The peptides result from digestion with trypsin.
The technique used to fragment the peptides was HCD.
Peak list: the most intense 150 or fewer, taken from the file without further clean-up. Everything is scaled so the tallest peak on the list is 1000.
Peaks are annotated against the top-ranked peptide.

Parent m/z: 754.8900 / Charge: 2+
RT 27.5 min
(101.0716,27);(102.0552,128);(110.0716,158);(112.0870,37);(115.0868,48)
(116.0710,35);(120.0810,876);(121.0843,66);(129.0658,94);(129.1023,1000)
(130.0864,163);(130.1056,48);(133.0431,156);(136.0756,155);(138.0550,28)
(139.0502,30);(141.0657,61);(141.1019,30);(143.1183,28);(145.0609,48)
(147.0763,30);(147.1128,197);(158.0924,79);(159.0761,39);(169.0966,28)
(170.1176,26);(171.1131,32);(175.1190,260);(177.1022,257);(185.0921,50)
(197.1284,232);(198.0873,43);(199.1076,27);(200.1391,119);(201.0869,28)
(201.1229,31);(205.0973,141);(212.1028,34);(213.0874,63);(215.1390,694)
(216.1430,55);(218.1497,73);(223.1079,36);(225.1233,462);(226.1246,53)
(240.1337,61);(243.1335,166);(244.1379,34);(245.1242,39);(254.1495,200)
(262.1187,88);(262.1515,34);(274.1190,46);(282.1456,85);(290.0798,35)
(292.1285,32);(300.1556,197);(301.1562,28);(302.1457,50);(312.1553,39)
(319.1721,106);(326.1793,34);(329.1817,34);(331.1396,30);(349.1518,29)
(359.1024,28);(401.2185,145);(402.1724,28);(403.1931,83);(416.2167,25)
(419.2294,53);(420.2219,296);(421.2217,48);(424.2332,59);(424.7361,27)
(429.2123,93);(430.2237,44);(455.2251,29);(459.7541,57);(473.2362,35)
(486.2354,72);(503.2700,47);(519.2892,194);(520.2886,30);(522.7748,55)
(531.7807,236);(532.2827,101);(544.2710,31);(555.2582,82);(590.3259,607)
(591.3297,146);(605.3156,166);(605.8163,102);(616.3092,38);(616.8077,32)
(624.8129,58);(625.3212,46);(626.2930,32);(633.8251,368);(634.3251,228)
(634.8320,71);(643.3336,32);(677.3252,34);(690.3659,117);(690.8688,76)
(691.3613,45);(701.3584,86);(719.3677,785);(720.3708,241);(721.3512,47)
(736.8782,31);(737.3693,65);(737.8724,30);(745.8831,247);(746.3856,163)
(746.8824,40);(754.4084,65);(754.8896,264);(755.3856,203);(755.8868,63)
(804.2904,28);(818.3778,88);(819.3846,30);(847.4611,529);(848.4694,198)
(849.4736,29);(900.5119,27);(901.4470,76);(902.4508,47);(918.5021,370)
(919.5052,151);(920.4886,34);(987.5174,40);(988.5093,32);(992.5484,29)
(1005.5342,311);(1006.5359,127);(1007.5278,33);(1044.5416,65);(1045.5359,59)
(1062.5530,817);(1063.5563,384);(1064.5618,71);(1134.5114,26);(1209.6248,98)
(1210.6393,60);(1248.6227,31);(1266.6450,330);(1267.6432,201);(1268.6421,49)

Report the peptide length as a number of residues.
Number of residues: 15.

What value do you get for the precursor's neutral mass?
1507.765 Da; that is (m/z − 1.00728) times 2.

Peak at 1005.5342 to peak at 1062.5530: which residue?
Peak-to-peak difference 57.0188; matches glycine (G), residue mass 57.0215.

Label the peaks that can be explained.
102.0552 → a(1)+
112.0870 → imm(R-NH3)
120.0810 → imm(F)
121.0843 → imm(F) iso1
141.0657 → internal-SA-H2O
143.1183 → internal-LG-CO
145.0609 → internal-GS
158.0924 → y(1)-NH3+
159.0761 → internal-SA
171.1131 → internal-LG
175.1190 → y(1)+
177.1022 → internal-GF-CO
200.1391 → internal-AK
201.0869 → internal-EA
201.1229 → internal-VT
205.0973 → internal-GF
215.1390 → a(2)+
216.1430 → a(2)+ iso1
225.1233 → b(2)-H2O+
226.1246 → b(2)-H2O+ iso1
243.1335 → b(2)+
244.1379 → b(2)+ iso1
245.1242 → y(2)-NH3+
262.1187 → internal-GFG
262.1515 → y(2)+
274.1190 → internal-FGS-H2O
282.1456 → b(3)-H2O+
292.1285 → internal-FGS
300.1556 → b(3)+
301.1562 → b(3)+ iso1
302.1457 → y(3)-NH3+
319.1721 → y(3)+
329.1817 → internal-AKE
349.1518 → internal-GFGS
403.1931 → y(4)-NH3+
416.2167 → internal-SAKE
420.2219 → y(4)+
421.2217 → y(4)+ iso1
424.2332 → y(8)++
424.7361 → y(8)++ iso1
429.2123 → b(4)-H2O+
459.7541 → y(9)++
486.2354 → b(5)-H2O+
503.2700 → y(10)++
519.2892 → y(5)+
520.2886 → y(5)+ iso1
522.7748 → y(11)-H2O++
531.7807 → y(11)++
532.2827 → y(11)++ iso1
590.3259 → y(6)+
591.3297 → y(6)+ iso1
605.3156 → y(12)++
605.8163 → y(12)++ iso1
633.8251 → y(13)++
634.3251 → y(13)++ iso1
634.8320 → y(13)++ iso2
690.3659 → y(14)++
690.8688 → y(14)++ iso1
701.3584 → y(7)-H2O+
719.3677 → y(7)+
720.3708 → y(7)+ iso1
745.8831 → parent-H2O++
746.3856 → parent-H2O++ iso1
746.8824 → parent-H2O++ iso2
754.8896 → parent++
755.3856 → parent++ iso1
755.8868 → parent++ iso2
847.4611 → y(8)+
848.4694 → y(8)+ iso1
849.4736 → y(8)+ iso2
901.4470 → b(9)-H2O+
902.4508 → b(9)-H2O+ iso1
918.5021 → y(9)+
919.5052 → y(9)+ iso1
987.5174 → y(10)-H2O+
1005.5342 → y(10)+
1006.5359 → y(10)+ iso1
1044.5416 → y(11)-H2O+
1045.5359 → y(11)-H2O+ iso1
1062.5530 → y(11)+
1063.5563 → y(11)+ iso1
1064.5618 → y(11)+ iso2
1209.6248 → y(12)+
1248.6227 → y(13)-H2O+
1266.6450 → y(13)+
1267.6432 → y(13)+ iso1
1268.6421 → y(13)+ iso2

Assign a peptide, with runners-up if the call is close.
ELGFGSAKEAVTGSR (confident)

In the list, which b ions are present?
b2 and b3.

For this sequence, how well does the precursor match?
+1.6 ppm, based on a calculated m/z of 754.8888.

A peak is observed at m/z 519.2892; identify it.
m/z 519.2892 represents y(5)+, namely the last 5 residues (VTGSR), charge 1+.